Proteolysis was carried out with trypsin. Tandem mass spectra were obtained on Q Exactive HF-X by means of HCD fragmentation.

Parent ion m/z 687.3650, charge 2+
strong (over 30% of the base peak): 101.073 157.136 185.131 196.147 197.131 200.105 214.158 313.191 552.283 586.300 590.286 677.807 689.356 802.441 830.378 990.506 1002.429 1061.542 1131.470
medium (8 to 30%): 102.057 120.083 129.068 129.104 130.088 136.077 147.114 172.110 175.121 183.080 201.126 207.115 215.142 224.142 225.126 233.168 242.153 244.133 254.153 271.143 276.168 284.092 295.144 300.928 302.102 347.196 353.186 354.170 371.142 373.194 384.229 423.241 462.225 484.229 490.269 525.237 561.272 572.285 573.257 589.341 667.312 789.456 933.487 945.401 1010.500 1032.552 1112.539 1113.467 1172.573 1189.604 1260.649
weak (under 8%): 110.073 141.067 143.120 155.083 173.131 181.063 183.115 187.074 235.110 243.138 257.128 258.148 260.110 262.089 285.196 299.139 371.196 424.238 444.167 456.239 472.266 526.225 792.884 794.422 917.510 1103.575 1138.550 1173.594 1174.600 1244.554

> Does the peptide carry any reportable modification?
No.

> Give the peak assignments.
147.114 (y1+ +K), 347.196 (y3+ +AE), 462.225 (y4+ +D), 590.286 (y5+ +Q), 689.356 (y6+ +V), 802.441 (y7+ +L), 933.487 (y8+ +M), 990.506 (y9+ +G), 1061.542 (y10+ +A), 1189.604 (y11+ +Q), 1260.649 (y12+ +A), 185.131 (b2+ +IA), 313.191 (b3+ +Q), 384.229 (b4+ +A), 129.104 (y1-H2O+), 130.088 (y1-NH3+), 258.148 (y2-H2O+), 573.257 (y5-NH3+), 1172.573 (y11-NH3+), 586.300 (y11-H2O++), 423.241 (b5-H2O+), 157.136 (a2+), 285.196 (a3+), 257.128 (int QAG), 260.110 (int AGM), 271.143 (int AQA), 373.194 (int AGML), 472.266 (int MLVQ), 101.073 (imm(Q)), 102.057 (imm(E))

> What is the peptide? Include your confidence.
IAQAGMLVQDAEK
Est. probability: 99%
Other possibilities: nothing close
Probable second peptide in the scan: QLEGDYDEFTR/2 at m/z 686.81, with 175.121 (y1+), 242.153 (b2+), 276.168 (y2+), 371.196 (b3+), 552.283 (y4+), 667.312 (y5+), 830.378 (y6+), 945.401 (y7+), 1002.429 (y8+), 1131.470 (y9+), 1244.554 (y10+)